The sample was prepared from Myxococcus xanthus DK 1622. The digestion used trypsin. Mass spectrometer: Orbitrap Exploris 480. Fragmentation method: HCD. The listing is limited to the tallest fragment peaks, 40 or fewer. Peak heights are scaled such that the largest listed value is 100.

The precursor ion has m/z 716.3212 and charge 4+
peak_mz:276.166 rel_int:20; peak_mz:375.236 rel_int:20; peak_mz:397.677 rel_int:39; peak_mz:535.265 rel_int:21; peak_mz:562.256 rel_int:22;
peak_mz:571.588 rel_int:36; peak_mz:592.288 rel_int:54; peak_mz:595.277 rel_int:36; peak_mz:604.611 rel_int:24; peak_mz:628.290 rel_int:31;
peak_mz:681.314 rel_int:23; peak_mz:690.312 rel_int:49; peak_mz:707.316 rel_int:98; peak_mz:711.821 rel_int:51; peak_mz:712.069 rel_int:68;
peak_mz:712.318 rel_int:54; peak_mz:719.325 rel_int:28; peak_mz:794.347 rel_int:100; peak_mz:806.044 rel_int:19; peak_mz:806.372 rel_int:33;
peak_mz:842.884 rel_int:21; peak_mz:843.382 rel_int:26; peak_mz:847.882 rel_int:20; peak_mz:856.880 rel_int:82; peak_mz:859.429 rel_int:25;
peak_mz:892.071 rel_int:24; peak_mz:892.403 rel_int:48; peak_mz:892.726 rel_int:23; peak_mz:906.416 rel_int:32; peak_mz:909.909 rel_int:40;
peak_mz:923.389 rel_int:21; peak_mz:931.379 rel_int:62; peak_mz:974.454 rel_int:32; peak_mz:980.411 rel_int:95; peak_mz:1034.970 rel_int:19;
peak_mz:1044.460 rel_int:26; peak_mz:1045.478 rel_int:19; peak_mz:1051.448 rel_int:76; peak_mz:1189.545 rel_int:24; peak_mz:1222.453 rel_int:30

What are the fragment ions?
y2 276.166 | y3 375.236 | y4 535.265 | y5 592.288 | y6 707.316 | y7 794.347 | y7^2 397.677 | y8 923.389 | y9 980.411 | y10 1051.448 | y17^2 909.909 | y22^3 806.044 | y24^3 892.071 | b8 931.379 | b9 1044.460 | b15^2 856.880 | b15^3 571.588 | b16^2 906.416 | b16^3 604.611 | b17^3 628.290 | b19^2 1034.970 | b19^3 690.312 | b20^3 719.325 | b15-H2O^2 847.882 | prec-H2O^4 711.821 | prec-NH3^4 712.069 | prec-NH3^4 iso1 712.318 | y22^3 iso1 806.372 | y24^3 iso1 892.403

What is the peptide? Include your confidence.
STEEHFEALSNDKSHVAGESN[+0.9840]GC[+57.0215]VTR, probability 0.99